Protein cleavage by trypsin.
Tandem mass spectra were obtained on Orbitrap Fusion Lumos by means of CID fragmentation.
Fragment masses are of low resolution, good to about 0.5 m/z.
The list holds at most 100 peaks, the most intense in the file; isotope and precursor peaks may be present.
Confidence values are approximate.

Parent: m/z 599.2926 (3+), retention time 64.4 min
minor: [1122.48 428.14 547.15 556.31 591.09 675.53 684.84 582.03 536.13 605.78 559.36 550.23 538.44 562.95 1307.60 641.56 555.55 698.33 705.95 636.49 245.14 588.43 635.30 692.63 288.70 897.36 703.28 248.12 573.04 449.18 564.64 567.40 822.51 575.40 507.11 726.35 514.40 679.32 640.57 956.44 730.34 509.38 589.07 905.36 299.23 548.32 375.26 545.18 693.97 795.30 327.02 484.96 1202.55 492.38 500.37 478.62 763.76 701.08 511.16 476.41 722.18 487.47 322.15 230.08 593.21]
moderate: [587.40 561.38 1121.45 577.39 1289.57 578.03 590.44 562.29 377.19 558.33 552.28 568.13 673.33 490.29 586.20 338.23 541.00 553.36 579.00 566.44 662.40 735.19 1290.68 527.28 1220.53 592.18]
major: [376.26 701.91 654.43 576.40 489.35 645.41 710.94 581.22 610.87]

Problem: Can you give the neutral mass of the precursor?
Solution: It comes to 1794.856 Da, via (m/z − 1.00728) × 3.

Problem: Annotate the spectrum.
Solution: 376.26 is y1 +K[+229.1629]; 489.35 is y2 +L; 576.40 is y3 +S; 675.53 is y4 +V; 822.51 is y5 +M[+15.9949]; 605.78 is y9(2+); 684.84 is y11(2+) +SA; 428.14 is b3 +YYT; 586.20 is b5 +SA; 673.33 is b6 +S; 730.34 is b7 +G; 1121.45 is b10 +DEM[+15.9949]; 561.38 is b10(2+); 1220.53 is b11 +V; 610.87 is b11(2+); 1307.60 is b12 +S; 654.43 is b12(2+); 710.94 is b13(2+) +L; 1289.57 is b12-H2O; 645.41 is b12-H2O(2+); 701.91 is b13-H2O(2+); 377.19 is y1 isotope; 490.29 is y2 isotope; 577.39 is y3 isotope; 1122.48 is b10 isotope; 1290.68 is b12-H2O isotope

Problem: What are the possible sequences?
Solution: YYTSASGDEM[+15.9949]VSLK[+229.1629]
Estimated confidence: 99%
Alternative assignments: none

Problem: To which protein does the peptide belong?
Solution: Heat shock protein HSP 90-alpha (HSP90AA1, P07900), residues 465 to 478.

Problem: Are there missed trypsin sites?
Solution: Zero missed sites.